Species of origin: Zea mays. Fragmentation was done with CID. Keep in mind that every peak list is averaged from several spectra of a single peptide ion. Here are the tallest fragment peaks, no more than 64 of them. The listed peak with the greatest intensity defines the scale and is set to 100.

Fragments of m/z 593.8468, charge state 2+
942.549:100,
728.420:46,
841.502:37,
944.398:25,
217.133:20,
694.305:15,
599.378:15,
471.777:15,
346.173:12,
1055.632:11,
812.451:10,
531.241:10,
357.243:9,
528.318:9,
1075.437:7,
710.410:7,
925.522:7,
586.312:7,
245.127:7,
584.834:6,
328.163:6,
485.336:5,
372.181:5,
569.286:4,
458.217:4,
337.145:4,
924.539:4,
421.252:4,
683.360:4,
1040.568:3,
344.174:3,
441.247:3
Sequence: MITIENKPIK
Probability correct: 99%
PTMs: none | Calculated monoisotopic mass: 1185.6791 Da | Explained intensity: 80%
Marked peaks: y3+ +PIK at 357.243, y4+ +K at 485.336, y5+ +N at 599.378, y6+ +E at 728.420, y7+ +I at 841.502, y7++ at 421.252, y8+ +T at 942.549, y8++ at 471.777, y9+ +I at 1055.632, y9++ at 528.318, b2+ +MI at 245.127, b3+ +T at 346.173, b9+ at 1040.568, y6-H2O+ at 710.410, y8-H2O+ at 924.539, y8-NH3+ at 925.522, b3-H2O+ at 328.163, b4-H2O+ at 441.247, a2+ at 217.133, prec-H2O++ at 584.834, int TIE at 344.174, int ENK at 372.181, int TIEN at 458.217